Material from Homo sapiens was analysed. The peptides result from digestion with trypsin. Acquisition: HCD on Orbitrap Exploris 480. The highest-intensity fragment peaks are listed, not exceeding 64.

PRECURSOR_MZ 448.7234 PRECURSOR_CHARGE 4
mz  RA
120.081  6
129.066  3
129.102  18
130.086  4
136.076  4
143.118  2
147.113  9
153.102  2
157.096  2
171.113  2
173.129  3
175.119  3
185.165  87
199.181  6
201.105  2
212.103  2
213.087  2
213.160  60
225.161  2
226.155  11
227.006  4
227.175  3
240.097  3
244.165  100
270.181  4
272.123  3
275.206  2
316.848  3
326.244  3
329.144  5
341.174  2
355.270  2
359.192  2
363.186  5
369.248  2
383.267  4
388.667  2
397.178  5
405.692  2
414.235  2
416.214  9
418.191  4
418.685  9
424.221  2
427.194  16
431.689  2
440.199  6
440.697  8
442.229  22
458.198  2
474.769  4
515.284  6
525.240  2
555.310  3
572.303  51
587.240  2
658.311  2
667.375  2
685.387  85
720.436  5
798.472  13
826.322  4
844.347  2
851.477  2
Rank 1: EQEREGDPMANFIKK
Estimated confidence: 0.90
Runners-up: none
PTMs: none
Chemical formula: C76H122N22O26S
Error: +1.3 ppm
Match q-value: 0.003
Source protein: BUD13 homolog (BUD13, Q9BRD0)
Measured neutral mass: 1790.864 Da
Marked peaks: {"120.081": "imm F", "129.102": "y1-18", "130.086": "y1-17", "147.113": "y1", "240.097": "b2-18", "275.206": "y2", "316.848": "y8^3", "474.769": "y8^2", "525.240": "b4-18", "720.436": "y6", "826.322": "b7-18", "844.347": "b7", "851.477": "y7"}
Probable co-eluting peptide: VLLGVGDPK, charge 2, m/z 449.27; its peaks: b2 213.160, y2 244.165, b3 326.244, y3 359.192, y4 416.214, y5 515.284, y6 572.303, y7 685.387, y8 798.472